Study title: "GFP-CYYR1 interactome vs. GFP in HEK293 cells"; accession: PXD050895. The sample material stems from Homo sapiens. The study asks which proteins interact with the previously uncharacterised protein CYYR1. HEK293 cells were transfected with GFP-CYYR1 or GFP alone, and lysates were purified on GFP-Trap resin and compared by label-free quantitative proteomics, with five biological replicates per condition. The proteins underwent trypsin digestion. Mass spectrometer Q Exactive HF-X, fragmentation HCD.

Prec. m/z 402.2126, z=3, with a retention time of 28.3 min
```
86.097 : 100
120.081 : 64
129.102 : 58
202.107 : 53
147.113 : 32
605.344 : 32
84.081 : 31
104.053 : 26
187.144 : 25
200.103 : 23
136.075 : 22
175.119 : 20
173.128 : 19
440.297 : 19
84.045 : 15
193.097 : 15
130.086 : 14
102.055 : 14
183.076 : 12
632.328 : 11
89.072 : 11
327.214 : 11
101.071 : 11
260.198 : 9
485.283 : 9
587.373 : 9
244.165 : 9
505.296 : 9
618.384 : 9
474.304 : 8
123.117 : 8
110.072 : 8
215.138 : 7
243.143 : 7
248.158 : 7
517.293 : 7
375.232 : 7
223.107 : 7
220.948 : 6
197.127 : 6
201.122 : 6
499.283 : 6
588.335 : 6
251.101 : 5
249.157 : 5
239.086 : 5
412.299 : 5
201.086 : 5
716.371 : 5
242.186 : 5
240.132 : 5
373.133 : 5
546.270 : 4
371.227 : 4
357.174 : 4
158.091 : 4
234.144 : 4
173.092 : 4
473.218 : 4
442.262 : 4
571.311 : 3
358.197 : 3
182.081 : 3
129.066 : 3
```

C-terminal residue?
Lysine, i.e. K.

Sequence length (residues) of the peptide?
Number of residues: 10.

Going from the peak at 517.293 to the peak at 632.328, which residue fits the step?
The gap is 115.035, which matches aspartate (D), residue mass 115.027.

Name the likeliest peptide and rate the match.
LKAEMDEQIK
Confidence in the match: 0.99

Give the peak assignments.
84.045  immonium E-H2O
84.081  immonium K-NH3
86.097  immonium L/I
101.071  immonium Q
102.055  immonium E
104.053  immonium M
129.102  y1-H2O
130.086  y1-NH3
147.113  y1
242.186  b2
260.198  y2
371.227  y3-NH3
373.133  internal-DEQ
442.262  b4
473.218  b8++
499.283  y4-H2O
517.293  y4
546.270  y9++
632.328  y5
Probable second peptide in the scan: RVAIFIEKTK (3+, m/z 402.25): y2 248.158, b3 327.214, b4 440.297, y4 505.296, y5 618.384